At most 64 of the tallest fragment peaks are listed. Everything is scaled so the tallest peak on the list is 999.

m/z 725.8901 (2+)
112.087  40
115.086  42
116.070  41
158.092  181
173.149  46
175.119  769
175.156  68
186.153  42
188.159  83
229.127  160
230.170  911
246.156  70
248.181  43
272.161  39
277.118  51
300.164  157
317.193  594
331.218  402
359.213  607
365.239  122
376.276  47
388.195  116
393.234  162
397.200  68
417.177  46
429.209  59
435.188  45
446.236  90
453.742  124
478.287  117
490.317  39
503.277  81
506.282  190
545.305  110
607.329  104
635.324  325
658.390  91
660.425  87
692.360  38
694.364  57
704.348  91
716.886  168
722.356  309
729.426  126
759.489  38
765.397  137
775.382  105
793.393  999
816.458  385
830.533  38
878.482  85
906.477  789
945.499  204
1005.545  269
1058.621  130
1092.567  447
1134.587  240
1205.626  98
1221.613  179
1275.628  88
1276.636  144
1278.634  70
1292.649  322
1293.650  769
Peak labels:
mz,ion
175.119,y1 +R
246.156,y2 +A
317.193,y3 +A
446.236,y4 +E
545.305,y5 +V
658.390,y6 +I
729.426,y7 +A
816.458,y8 +S
945.499,y9 +E
1092.567,y10 +F
359.213,b1 +[+229.1629]-E
506.282,b2 +F
635.324,b3 +E
722.356,b4 +S
793.393,b5 +A
906.477,b6 +I
1005.545,b7 +V
1134.587,b8 +E
1205.626,b9 +A
158.092,y1-NH3
229.127,y2-NH3
300.164,y3-NH3
429.209,y4-NH3
704.348,b4-H2O
775.382,b5-H2O
331.218,a1
478.287,a2
607.329,a3
694.364,a4
765.397,a5
878.482,a6
716.886,p-H2O^2
272.161,int(SAI)
277.118,int(FE)
435.188,int(FESA)
112.087,immonium R-NH3
230.170,whole tag
Rank 1: [+229.1629]-EFESAIVEAAR (confidence 0.99)
Modified residues: a TMT 6/10/11-plex tag on the N-terminus
Elemental formula: C61[13C]4H104N15[15N]O21
Calculated mass: 1449.7666 Da
Mass error: -0.7 ppm
Cleavages seen: 10 of 10
Observed mass: 1449.766 Da
Stretches of unproven order: none

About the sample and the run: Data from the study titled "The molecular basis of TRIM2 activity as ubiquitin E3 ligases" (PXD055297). Species in the dataset: Homo sapiens and Mus musculus. Recorded for this sample: method: TMT isobaric labelling, high pH reversed-phase fractionation, nanoLC-MS/MS DDA; fraction: fraction 7. Proteolysis was carried out with trypsin. Fragmentation was carried out by HCD.